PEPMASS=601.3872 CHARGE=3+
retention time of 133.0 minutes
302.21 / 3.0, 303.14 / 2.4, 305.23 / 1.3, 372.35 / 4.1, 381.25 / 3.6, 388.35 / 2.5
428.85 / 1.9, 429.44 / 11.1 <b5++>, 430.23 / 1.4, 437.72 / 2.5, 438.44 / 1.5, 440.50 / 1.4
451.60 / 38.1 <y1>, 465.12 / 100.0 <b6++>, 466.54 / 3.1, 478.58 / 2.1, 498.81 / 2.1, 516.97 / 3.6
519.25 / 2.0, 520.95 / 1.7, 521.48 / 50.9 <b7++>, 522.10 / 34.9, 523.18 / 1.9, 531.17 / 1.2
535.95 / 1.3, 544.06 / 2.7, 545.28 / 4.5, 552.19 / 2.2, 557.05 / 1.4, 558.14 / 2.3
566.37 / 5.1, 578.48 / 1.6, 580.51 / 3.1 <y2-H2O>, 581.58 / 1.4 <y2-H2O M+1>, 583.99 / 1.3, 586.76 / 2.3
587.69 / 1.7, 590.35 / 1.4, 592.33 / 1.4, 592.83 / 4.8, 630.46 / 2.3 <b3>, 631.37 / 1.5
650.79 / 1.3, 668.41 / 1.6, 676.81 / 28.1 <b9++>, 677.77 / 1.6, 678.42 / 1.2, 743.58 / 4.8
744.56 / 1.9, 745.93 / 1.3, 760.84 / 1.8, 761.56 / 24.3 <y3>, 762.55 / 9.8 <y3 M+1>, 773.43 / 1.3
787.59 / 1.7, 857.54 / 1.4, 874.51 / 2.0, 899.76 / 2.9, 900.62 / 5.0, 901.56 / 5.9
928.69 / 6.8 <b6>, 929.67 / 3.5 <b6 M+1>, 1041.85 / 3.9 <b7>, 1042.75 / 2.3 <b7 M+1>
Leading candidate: (+304.21)-LVLINALYFK(+304.21) [very strong]
Modifications: a TMTpro tag on the N-terminus and a TMTpro tag on K10; Elemental formula: C76[13C]14H146N14[15N]4O19; Precursor error: +1.9 ppm; Share of listed intensity explained: 66%; Bonds covered: 5 of 9; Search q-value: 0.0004; From protein: Leukocyte elastase inhibitor (Serpinb9, O08797); Residues: 159-168; Protein's organism: Mus musculus; Precursor neutral mass: 1801.140 Da; Residues the ladder does not order: L1-L3, I4-N5, Y8-F9

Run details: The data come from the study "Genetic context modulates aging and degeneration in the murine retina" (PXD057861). The sample analysed here came from Mus musculus. Sample conditions: material: retina; mixed conditions: nine mouse strains at 4, 12 and 18 months, both sexes, plus pooled carrier channel. Enzyme used for proteolysis: trypsin. Run on Orbitrap Eclipse, fragmented with CID. Fragments were measured at unit resolution, so match them within 0.5 m/z.